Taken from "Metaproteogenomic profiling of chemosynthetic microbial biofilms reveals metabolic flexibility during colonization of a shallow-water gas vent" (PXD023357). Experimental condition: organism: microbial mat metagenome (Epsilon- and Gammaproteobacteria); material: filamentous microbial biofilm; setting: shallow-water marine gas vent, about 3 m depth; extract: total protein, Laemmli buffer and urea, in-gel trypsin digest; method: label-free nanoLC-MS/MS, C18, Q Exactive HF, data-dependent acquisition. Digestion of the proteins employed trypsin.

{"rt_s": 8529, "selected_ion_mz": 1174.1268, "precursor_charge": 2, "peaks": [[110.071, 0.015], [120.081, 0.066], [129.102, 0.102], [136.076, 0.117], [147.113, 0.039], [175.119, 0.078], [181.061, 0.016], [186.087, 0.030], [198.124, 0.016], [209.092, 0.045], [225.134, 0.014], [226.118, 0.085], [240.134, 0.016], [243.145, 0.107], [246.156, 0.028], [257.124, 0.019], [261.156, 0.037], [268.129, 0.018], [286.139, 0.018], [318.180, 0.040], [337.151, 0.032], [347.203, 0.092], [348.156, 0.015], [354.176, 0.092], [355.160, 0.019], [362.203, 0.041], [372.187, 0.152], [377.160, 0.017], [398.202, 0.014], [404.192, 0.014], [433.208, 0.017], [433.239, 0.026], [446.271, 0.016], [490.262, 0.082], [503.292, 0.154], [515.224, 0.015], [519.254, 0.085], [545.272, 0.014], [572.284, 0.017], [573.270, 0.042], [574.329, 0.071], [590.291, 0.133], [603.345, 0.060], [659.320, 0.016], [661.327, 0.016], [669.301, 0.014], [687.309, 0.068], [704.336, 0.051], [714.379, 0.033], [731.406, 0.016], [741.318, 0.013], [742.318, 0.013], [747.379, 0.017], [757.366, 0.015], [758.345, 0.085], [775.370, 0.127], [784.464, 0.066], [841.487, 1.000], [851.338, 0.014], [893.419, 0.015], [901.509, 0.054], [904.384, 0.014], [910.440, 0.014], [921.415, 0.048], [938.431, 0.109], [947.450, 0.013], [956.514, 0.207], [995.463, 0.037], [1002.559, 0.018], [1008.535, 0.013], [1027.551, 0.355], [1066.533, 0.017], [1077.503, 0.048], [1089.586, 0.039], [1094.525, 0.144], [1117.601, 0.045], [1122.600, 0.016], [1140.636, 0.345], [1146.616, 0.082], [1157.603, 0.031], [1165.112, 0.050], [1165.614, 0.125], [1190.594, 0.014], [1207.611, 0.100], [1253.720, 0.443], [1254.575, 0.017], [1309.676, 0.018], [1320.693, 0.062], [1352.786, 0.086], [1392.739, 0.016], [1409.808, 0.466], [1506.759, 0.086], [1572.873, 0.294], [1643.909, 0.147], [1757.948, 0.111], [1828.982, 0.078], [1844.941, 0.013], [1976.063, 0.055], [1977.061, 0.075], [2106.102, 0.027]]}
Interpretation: unassigned
Precursor neutral mass: 2346.239 Da